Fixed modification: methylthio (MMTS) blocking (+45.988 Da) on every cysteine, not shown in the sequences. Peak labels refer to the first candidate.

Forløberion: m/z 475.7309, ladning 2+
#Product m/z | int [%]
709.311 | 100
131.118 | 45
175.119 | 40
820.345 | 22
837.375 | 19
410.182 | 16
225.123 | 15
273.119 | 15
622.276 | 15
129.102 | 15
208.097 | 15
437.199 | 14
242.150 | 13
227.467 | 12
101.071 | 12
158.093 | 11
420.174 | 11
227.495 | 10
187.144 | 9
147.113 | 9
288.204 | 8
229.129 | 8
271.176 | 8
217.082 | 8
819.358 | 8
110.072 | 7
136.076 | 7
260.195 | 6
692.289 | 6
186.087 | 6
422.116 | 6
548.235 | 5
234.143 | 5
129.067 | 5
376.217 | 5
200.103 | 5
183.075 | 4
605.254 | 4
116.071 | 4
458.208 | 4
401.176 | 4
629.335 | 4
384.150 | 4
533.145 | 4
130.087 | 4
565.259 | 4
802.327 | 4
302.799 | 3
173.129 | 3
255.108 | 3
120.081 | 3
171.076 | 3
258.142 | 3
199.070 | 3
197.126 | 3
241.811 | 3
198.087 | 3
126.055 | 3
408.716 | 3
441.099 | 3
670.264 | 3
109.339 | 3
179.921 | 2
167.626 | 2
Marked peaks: y6 at 709.311, y1 at 175.119, y7-NH3 at 820.345, y7 at 837.375, y7-H2O²⁺ at 410.182, b2-NH3 at 225.123, internal QSG at 273.119, y5 at 622.276, y3 at 437.199, b2 at 242.150, Imm-Q at 101.071, y1-NH3 at 158.093, y3-NH3 at 420.174, y2 at 288.204, y2-NH3 at 271.176, y7-H2O at 819.358, y6-NH3 at 692.289, internal GQ at 186.087, internal SGQC at 422.116, y4-NH3 at 548.235, y5-NH3 at 605.254, internal QSGQ at 401.176, y4 at 565.259, internal QSG-H2O at 255.108
Putative peptide: IQSGQCLR, probability 0.99
Molecular formula: C37H67N13O12S2
Monoisotopic mass: 949.4474 Da
Precursor error: -0.1 ppm
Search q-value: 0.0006

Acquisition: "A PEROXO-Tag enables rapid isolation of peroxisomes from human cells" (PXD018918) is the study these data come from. Sample source (organism): Homo sapiens. Conditions of this sample: strain: HEK293T; material: whole-cell lysate; extract: none (whole-cell digest); pool: Control-PEROXO and HA-PEROXO cells combined, high pH fractionated. Digestion: trypsin. What were the spectra measured on? Q Exactive HF-X.